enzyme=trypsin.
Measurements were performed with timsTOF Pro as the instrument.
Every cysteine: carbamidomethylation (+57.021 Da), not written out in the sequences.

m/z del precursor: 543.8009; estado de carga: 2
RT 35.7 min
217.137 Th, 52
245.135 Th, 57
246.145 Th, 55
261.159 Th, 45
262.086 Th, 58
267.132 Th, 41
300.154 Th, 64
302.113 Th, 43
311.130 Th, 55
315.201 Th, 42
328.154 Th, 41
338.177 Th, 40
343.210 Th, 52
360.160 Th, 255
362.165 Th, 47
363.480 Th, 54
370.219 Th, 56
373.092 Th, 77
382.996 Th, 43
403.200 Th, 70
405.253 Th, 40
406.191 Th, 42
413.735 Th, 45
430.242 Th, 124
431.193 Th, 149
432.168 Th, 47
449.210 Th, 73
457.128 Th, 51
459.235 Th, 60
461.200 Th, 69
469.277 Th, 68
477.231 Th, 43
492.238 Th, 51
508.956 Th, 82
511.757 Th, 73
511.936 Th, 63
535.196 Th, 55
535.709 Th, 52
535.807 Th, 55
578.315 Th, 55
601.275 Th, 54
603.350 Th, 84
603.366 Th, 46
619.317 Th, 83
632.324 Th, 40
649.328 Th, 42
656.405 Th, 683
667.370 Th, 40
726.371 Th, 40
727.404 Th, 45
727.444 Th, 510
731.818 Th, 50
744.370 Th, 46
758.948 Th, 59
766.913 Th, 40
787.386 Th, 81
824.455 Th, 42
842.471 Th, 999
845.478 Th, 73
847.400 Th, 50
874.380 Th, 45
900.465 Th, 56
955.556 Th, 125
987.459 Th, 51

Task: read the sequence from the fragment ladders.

A precursor at m/z 543.8009 with charge 2+ means a neutral mass of 1085.587 Da.

From a start of water plus a proton (19.018), the y ions read from the C-terminal end:
y(n) 343.210: +324.192 = a gap that this step does not resolve
y(n) 430.242: +87.032 = S
y(n) 656.405: +226.163 = a mass that would fit L/I + L/I
y(n) 727.444: +71.039 = A
y(n) 842.471: +115.027 = D
y(n) 955.556: +113.085 = L/I
The whole peptide (MH+) lies 131.04 above the last y ion, matching M

b ions, from the N-terminus, starting at a proton (1.007):
b2 245.135: +244.128 = a gap (could be F + P, or L/I + M, in either order)
b3 360.160: +115.025 = D
b4 431.193: +71.033 = A

Partial sequence: MLDA<gap 226.163>S<gap 324.192>. Leu and Ile weigh the same, so both are written L.

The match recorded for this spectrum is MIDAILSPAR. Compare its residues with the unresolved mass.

- IL: calculated 226.168, observed 226.163
- PAR: calculated 324.191, observed 324.192
Whole peptide: calculated 1085.590 Da, measured 1085.587.

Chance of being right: 0.99
Ion assignments:
m/z 217.137: a2
m/z 245.135: b2
m/z 300.154: IDA internal
m/z 343.210: y3
m/z 360.160: b3
m/z 403.200: a4
m/z 430.242: y4
m/z 431.193: b4
m/z 469.277: y9-H2O^2+
m/z 656.405: y6
m/z 727.444: y7
m/z 824.455: y8-H2O
m/z 842.471: y8
m/z 955.556: y9